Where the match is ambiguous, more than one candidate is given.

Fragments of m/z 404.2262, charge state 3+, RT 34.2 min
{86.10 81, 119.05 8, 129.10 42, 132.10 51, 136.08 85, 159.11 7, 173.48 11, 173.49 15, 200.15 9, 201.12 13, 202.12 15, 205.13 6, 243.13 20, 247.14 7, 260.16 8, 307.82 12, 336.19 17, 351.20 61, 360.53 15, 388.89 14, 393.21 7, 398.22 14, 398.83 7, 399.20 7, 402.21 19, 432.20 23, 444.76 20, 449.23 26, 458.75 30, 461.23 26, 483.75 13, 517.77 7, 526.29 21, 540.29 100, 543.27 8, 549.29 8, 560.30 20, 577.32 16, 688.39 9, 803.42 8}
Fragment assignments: {"y1 +L": 132.10, "b4": 432.20, "b5 +K": 560.30, "b6 +K": 688.39, "b7 +D": 803.42, "b7^2": 402.21, "b8^2 +L": 458.75, "b9^2 +Y": 540.29, "b5-17": 543.27, "b6-17^2": 336.19, "b7-18^2": 393.21, "a2": 260.16, "precursor-18^3": 398.22, "Imm-L/I": 86.10, "Imm-Y": 136.08}
Top candidate: RMSGKKDLYL, probability 99%
Modified residues: none | Chemical formula: C53H91N15O15S | Calculated mass: 1209.6540 Da | Matched intensity: 54% | Bond coverage: 6 of 9 | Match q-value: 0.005 | From protein: Serpin H1 (SERPINH1, P50454)

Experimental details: The origin of the sample is Homo sapiens. Conditions of this sample: run type: fraction series; strain: SK-N-MC expressing HLA-A*02:01; material: cells; health: Ewing sarcoma; treatment: interferon gamma; dose: 100 IU/mL; time: 24 h; extract: HLA class I peptides (bb7.2 immunoprecipitation); fraction: 8. Protease: none. Data were collected with HCD fragmentation on Orbitrap Fusion.